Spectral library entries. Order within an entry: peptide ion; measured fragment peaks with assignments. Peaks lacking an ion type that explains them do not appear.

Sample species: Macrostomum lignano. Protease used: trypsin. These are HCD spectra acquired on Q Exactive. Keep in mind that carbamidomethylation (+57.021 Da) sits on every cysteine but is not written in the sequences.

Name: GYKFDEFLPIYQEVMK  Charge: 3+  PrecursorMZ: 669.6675
-----
101.072; 72 = Q immonium
104.053; 62 = M immonium
120.081; 1000 = F immonium
129.102; 469 = y1-H2O
130.087; 105 = y1-NH3
136.076; 501 = Y immonium
147.113; 127 = y1
193.097; 75 = a2
278.153; 108 = y2
324.228; 91 = internal LPI
357.176; 67 = internal QEV
374.207; 71 = internal PIY
377.222; 64 = y3
392.144; 99 = internal FDE
421.171; 116 = internal YQE
502.267; 57 = internal PIYQ
504.265; 115 = y8²⁺
506.263; 82 = y4
617.297; 57 = y5-NH3
631.308; 89 = internal PIYQE
634.324; 63 = y5
730.377; 80 = internal PIYQEV
740.324; 104 = b6
797.385; 222 = y6
887.397; 106 = b7
910.470; 83 = y7
1007.527; 120 = y8
-----
Confidence: almost certain

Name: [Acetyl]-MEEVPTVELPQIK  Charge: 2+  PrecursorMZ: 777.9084
-----
102.055; 387 = E immonium
104.053; 209 = M immonium
129.102; 117 = y1-H2O
130.086; 48 = y1-NH3
146.064; 476 = a1
147.113; 82 = y1
174.059; 858 = b1
260.197; 110 = y2
280.166; 204 = internal VPT-H2O
298.176; 194 = internal VPT
303.101; 720 = b2
339.203; 191 = internal LPQ
342.202; 64 = internal VEL
358.161; 45 = internal EEV
427.219; 251 = internal EVPT
432.144; 521 = b3
485.309; 1000 = y4
531.211; 45 = b4
540.305; 157 = internal PTVEL
598.394; 159 = y5
727.437; 106 = y6
826.499; 67 = y7
927.549; 54 = y8
1024.604; 274 = y9
-----
Confidence: almost certain

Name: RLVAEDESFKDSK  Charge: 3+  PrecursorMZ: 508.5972
-----
102.055; 401 = E immonium
112.087; 59 = R-NH3 immonium
120.081; 335 = F immonium
127.087; 67 = b2-NH3²⁺
129.102; 1000 = y1-H2O
130.086; 189 = y1-NH3
147.113; 280 = y1
216.134; 74 = y2-H2O
234.145; 455 = y2
349.172; 115 = y3
369.261; 138 = b3
412.302; 70 = a4
440.298; 215 = b4
477.268; 84 = y4
478.229; 71 = internal SFKD
569.341; 164 = b5
645.820; 120 = b11²⁺
684.368; 319 = b6
711.367; 119 = y6
813.411; 93 = b7
900.445; 74 = b8
1019.519; 67 = a9
1047.512; 58 = b9
-----
Confidence: almost certain